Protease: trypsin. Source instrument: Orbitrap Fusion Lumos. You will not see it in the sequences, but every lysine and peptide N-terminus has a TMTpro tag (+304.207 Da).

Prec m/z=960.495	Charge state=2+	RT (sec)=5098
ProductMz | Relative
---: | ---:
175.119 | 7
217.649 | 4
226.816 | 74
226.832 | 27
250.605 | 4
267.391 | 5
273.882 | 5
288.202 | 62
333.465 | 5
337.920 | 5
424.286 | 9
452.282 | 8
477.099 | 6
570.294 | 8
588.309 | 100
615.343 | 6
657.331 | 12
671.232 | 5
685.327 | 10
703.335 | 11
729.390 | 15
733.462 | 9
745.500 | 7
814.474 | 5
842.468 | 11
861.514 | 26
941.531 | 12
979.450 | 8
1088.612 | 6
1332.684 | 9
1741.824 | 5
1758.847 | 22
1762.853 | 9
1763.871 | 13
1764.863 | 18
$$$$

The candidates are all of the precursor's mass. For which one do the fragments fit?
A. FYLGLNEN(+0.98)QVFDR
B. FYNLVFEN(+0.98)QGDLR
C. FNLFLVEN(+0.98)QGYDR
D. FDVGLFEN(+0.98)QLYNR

B. Matching the b and y ions to the spectrum gives 3 for A, 12 for B, 2 for C and 2 for D.

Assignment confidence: 99%
Peak labels: y5 = 588.309; y2 = 288.202; b3 = 729.390; b5 = 941.531; y6 = 703.335; b4 = 842.468; y6-18 = 685.327; b8 = 1332.684; a1 = 424.286; y8 = 979.450; b1 = 452.282; y5-18 = 570.294; y1 = 175.119; b2 = 615.343; b6 = 1088.612; a4 = 814.474